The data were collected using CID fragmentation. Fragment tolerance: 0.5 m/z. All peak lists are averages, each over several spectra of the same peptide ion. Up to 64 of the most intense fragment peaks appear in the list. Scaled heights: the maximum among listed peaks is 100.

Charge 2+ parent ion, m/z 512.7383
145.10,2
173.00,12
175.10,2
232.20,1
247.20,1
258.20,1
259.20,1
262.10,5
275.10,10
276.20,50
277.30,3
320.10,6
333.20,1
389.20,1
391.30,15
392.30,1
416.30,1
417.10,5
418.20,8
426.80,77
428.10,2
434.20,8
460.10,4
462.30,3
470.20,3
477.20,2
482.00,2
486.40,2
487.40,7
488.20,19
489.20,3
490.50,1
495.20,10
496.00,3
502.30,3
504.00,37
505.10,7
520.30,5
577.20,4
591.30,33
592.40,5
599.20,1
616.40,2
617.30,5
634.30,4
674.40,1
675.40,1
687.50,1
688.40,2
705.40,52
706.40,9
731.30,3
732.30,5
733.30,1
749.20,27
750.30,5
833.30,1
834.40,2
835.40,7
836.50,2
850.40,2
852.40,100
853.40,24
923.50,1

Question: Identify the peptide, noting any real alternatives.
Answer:
1. TAFNAEDTR (high)

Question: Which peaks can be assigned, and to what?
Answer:
173.00: b2
175.10: y1
276.20: y2
320.10: b3
391.30: y3
392.30: y3 iso1
417.10: b4-NH3
426.80: y7++
434.20: b4
462.30: y8++
487.40: b5-H2O
488.20: b5-NH3
489.20: b5-NH3 iso1
502.30: y4-H2O
504.00: precursor-H2O++
520.30: y4
591.30: y5
592.40: y5 iso1
616.40: b6-H2O
617.30: b6-NH3
634.30: b6
705.40: y6
706.40: y6 iso1
731.30: b7-H2O
732.30: b7-NH3
733.30: b7-NH3 iso1
749.20: b7
750.30: b7 iso1
835.40: y7-NH3
836.50: y7-NH3 iso1
850.40: b8
852.40: y7
853.40: y7 iso1